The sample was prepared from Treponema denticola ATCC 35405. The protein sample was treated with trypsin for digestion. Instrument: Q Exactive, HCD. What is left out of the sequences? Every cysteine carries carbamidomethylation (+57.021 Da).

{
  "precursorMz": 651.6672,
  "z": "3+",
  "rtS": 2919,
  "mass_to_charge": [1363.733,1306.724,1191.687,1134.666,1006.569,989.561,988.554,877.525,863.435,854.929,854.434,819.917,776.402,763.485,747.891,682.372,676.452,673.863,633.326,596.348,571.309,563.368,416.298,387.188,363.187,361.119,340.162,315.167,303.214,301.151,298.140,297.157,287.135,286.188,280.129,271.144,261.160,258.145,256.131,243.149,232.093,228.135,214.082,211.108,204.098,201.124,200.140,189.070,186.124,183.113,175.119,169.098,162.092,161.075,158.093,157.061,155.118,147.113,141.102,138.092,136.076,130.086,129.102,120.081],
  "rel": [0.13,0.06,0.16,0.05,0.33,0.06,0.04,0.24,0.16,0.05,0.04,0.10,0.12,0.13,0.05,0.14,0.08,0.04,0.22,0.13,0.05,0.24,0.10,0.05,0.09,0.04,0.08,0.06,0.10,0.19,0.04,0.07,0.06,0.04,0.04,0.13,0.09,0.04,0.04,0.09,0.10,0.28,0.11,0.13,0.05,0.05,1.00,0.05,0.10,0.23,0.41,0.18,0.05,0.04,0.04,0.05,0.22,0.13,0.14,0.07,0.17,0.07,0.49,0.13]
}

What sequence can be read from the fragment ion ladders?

Precursor record: m/z 651.6672 | charge 3+ | neutral mass 1951.980 Da.

y ladder from the C-terminus, baseline water + proton = 19.018:
y1 175.119: +156.101 = R
y2 303.214: +128.095 = K
y3 416.298: +113.084 = L/I
y4 563.368: +147.070 = F
y5 676.452: +113.084 = L/I
y6 763.485: +87.033 = S
y7 877.525: +114.040 = N
y8 1006.569: +129.044 = E
y9 1134.666: +128.097 = K
y10 1191.687: +57.021 = G
y11 1306.724: +115.037 = D
y12 1363.733: +57.009 = G
Gap from the last y ion to MH+: 589.25 = a stretch that the mass alone does not identify

b ladder from the N-terminus, baseline proton = 1.007:
b2 228.135: +227.128 = a gap (could be A + R, or L/I + N, or Q + V, in either order)
b3 315.167: +87.032 = S

Joining the ladders at b 315.167 and y 1363.733: 275.09 = a gap (could be M(+15.99) + Q, in either order)

What the steps support is [227.128]S[275.09]GDGKENSLFLKR; they leave the rest open. Mass does not tell L from I, so L stands for either.

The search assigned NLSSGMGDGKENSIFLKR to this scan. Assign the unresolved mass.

227.128 Da is NL, whose residues add up to 227.127.
275.09 Da is SGM, whose residues add up to 275.094.
Its calculated mass is 1951.979 Da, and the precursor gives 1951.980.

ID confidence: 99%
Identified fragments: a2 (200.140); y1 (175.119); y8 (1006.569); b2 (228.135); y7 (877.525); y4 (563.368); int(LS-18) (183.113); int(DGK) (301.151); y10 (1191.687); y16(2+) (863.435); y12(2+) (682.372); y6 (763.485); immonium F (120.081); y12 (1363.733); b2-17 (211.108); y10(2+) (596.348); y14(2+) (776.402); int(SSG-18) (214.082); y15(2+) (819.917); y2 (303.214); int(GK) (186.124); y3 (416.298); int(SSG) (232.093); int(IF) (261.160); y5 (676.452); b3-18 (297.157); b3 (315.167); y11 (1306.724); y13(2+) (747.891); y9 (1134.666); y16-17(2+) (854.929); int(LS) (201.124); int(GM) (189.070); y8-18 (988.554); b3-17 (298.140); int(KE) (258.145); int(GM-28) (161.075); y16-18(2+) (854.434); int(GMGD) (361.119); y12-17(2+) (673.863); y2-17 (286.188); y1-17 (158.093)